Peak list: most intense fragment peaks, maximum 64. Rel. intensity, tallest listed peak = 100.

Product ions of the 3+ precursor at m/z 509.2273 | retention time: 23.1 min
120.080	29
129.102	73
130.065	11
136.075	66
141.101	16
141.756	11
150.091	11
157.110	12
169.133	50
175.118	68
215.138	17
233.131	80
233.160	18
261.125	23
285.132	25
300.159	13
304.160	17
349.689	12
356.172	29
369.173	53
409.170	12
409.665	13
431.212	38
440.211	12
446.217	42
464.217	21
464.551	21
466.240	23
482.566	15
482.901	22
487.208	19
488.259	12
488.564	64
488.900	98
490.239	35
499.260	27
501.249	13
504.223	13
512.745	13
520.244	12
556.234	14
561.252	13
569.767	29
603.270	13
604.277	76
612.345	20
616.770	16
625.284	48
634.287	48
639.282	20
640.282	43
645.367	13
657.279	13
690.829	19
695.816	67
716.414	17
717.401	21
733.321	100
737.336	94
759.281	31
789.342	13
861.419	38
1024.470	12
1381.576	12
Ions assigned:
m/z 175.118: y1 +R
m/z 466.240: y3 +YQ
m/z 640.282: y4 +C(+71.04)
m/z 737.336: y5 +P
m/z 369.173: y5++
m/z 520.244: y8++ +STN
m/z 285.132: b2 +HF
m/z 356.172: b3 +A
m/z 487.208: b4 +M
m/z 789.342: b7 +STN
m/z 556.234: b5-H2O
m/z 657.279: b6-H2O
m/z 120.080: imm F
m/z 136.075: imm Y
Likeliest peptide: HFAMSTNPC(+71.04)YQR
Conf.: probable, 90%
Calculated monoisotopic mass: 1524.6602 Da | Share of listed intensity explained: 26% | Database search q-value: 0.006 | Observed mass: 1524.660 Da

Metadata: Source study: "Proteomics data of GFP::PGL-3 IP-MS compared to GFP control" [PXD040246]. Species sampled: Caenorhabditis elegans. Recorded for this sample: material: embryos; treatment: heat stress (26 °C); extract: GFP-Trap immunoprecipitation. Enzymatic digestion was performed using trypsin. The spectra come from Orbitrap Exploris 480, and fragmentation was by HCD.